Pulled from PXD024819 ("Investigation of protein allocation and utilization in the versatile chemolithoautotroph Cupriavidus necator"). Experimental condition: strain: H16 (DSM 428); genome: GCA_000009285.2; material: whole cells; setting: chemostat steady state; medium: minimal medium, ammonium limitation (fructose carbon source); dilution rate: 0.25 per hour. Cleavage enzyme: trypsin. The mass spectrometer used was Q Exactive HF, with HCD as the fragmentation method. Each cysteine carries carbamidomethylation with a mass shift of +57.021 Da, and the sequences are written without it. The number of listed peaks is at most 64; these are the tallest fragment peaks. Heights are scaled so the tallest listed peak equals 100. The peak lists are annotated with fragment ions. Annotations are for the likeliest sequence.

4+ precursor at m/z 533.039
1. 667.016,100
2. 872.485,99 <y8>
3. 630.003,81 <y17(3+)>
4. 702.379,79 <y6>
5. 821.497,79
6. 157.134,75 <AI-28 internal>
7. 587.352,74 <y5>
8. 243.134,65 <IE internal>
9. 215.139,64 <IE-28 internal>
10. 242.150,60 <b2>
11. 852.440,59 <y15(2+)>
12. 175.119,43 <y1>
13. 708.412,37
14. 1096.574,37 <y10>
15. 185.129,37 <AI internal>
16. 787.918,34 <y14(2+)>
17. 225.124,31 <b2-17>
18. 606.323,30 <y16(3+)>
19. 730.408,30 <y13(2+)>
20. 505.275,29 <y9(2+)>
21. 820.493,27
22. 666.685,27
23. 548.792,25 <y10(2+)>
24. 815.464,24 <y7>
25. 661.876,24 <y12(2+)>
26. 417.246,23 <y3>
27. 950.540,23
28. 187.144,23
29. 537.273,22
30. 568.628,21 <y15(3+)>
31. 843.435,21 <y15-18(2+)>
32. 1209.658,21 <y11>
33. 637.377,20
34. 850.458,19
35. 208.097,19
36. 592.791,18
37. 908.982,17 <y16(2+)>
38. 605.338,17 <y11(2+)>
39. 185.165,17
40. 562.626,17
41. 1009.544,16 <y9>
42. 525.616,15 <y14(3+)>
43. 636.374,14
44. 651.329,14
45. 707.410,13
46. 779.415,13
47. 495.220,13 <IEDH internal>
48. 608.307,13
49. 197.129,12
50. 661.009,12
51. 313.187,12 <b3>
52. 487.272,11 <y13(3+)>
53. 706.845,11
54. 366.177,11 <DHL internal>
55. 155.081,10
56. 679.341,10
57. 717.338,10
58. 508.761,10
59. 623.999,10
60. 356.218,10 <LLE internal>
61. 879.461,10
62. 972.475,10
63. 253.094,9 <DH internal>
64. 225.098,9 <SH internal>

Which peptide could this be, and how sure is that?
1) LQAIEDHLISHGLDGLLER [very strong, 99%]

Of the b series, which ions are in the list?
b2 and b3.